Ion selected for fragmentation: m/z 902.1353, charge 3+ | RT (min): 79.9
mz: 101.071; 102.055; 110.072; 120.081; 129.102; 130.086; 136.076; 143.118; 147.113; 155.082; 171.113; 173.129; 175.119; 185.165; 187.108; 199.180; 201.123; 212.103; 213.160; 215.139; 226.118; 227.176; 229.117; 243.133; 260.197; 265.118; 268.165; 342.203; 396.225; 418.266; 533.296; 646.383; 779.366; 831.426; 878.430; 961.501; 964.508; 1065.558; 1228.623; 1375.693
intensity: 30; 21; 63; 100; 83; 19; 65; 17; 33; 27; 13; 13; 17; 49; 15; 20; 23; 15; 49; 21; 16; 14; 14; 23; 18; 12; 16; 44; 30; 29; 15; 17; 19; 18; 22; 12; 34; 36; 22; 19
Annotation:
147.113  y1+ +K
260.197  y2+ +L
418.266  y4+ +GT
533.296  y5+ +D
646.383  y6+ +L
964.508  y9+ +GNF
1065.558  y10+ +T
1228.623  y11+ +Y
1375.693  y12+ +F
213.160  b2+ +VL
342.203  b3+ +E
129.102  y1-H2O+
130.086  y1-NH3+
201.123  y4-NH3++
185.165  a2+
143.118  internal-GI-CO
155.082  internal-PG
171.113  internal-GI
215.139  internal-TL
226.118  internal-QP
229.117  internal-EV
243.133  internal-LE
265.118  internal-YT
268.165  internal-PGI
396.225  internal-QPGI
101.071  Q immonium
102.055  E immonium
120.081  F immonium
136.076  Y immonium
Candidate: VLEVYTTQPGIQFYTGNFLDGTLK (strong, 90%)
Mods: none
Molecular formula: C126H190N28O38
Error: +1.7 ppm
Intensity explained: 80%
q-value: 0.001
Precursor neutral mass: 2703.384 Da

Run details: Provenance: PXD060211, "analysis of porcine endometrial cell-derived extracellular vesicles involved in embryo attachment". This one is from Sus scrofa domesticus. Sample details: strain: primary endometrial cells; material: extracellular vesicles from cell culture medium; medium: DMEM without fetal bovine serum. The digesting enzyme was trypsin. Acquisition instrument: Q Exactive.